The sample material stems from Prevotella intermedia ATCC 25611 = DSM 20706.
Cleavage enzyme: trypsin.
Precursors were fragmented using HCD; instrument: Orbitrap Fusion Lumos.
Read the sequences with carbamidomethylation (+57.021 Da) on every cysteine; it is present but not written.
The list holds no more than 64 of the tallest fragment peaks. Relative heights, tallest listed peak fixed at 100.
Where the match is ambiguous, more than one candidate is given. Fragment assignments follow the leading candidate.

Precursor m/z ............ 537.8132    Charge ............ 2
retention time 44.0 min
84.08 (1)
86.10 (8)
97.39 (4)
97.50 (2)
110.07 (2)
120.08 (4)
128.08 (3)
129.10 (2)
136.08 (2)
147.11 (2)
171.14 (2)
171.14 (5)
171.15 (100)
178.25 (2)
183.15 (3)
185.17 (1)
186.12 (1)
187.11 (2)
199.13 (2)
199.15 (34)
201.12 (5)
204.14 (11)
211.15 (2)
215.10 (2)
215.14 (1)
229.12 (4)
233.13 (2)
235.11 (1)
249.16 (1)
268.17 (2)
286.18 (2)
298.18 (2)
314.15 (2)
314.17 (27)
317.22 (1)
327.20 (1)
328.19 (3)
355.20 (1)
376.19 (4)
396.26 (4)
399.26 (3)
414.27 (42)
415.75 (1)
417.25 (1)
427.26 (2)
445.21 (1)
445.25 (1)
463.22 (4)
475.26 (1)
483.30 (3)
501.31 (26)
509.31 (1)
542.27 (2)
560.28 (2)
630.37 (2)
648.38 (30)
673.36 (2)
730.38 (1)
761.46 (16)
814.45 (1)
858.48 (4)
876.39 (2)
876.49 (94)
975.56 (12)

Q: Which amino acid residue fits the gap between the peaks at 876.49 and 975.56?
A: The gap equals 99.07 and corresponds to valine (V), which has a residue mass of 99.07.

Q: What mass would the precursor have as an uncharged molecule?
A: Neutral mass = 2 × (m/z − 1.00728) = 1073.612 Da.

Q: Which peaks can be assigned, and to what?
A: 84.08 (imm(K-NH3)); 86.10 (imm(L/I)); 120.08 (imm(F)); 129.10 (y1-H2O); 147.11 (y1); 171.15 (a2); 183.15 (internal-PI-CO); 186.12 (y2-H2O); 187.11 (y2-NH3); 199.15 (b2); 201.12 (internal-DL-CO); 204.14 (y2); 211.15 (internal-PI); 215.10 (internal-VD); 229.12 (internal-DL); 235.11 (internal-FS); 268.17 (internal-PIG); 286.18 (a3); 298.18 (internal-SPI); 314.17 (b3); 317.22 (y3); 328.19 (internal-VDL); 355.20 (internal-SPIG); 376.19 (internal-DLF); 396.26 (y4-H2O); 399.26 (a4); 414.27 (y4); 427.26 (b4); 445.25 (internal-LFSP); 463.22 (internal-DLFS); 475.26 (internal-VDLF); 483.30 (y5-H2O); 501.31 (y5); 630.37 (y6-H2O); 648.38 (y6); 761.46 (y7); 858.48 (y8-H2O); 876.49 (y8); 975.56 (y9)

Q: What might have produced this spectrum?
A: VVDLFSPIGK
Reliability: confident, 99%

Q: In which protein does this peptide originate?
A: Transcription termination factor Rho (rho, A0A2D3LNI0), residues 422 to 431.

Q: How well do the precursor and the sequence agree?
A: By calculation the m/z is 537.8133, which means an error of -0.2 ppm.

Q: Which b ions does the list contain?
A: b2, b3 and b4.

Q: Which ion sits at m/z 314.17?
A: The peak at m/z 314.17 is b3: the first 3 residues (VVD), charge 1+.